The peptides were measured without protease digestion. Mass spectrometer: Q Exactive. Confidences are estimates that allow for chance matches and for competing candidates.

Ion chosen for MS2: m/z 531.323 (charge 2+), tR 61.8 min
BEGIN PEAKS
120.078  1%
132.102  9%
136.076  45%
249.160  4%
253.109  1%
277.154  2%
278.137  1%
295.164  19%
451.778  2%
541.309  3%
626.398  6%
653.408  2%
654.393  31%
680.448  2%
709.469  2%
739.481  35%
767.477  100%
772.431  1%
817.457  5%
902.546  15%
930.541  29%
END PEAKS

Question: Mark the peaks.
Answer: 132.102 = y1 | 136.076 = imm. Y | 277.154 = y2-18 | 295.164 = y2 | 541.309 = b5 | 626.398 = a6 | 654.393 = b6 | 680.448 = PRLSLL internal | 739.481 = a7 | 767.477 = b7 | 902.546 = a8 | 930.541 = b8

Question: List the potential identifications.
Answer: SPRLSLLYL
Confidence in the match: 0.95

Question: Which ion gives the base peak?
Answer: The peak at m/z 767.477 is the ion b7, which here means the first 7 residues (SPRLSLL), charge 1+.

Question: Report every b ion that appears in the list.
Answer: b5, b6, b7 and b8.

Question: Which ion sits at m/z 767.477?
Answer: The peak at m/z 767.477 comes from b7, that is, the first 7 residues (SPRLSLL), charge 1+.

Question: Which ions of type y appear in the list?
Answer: y1 and y2.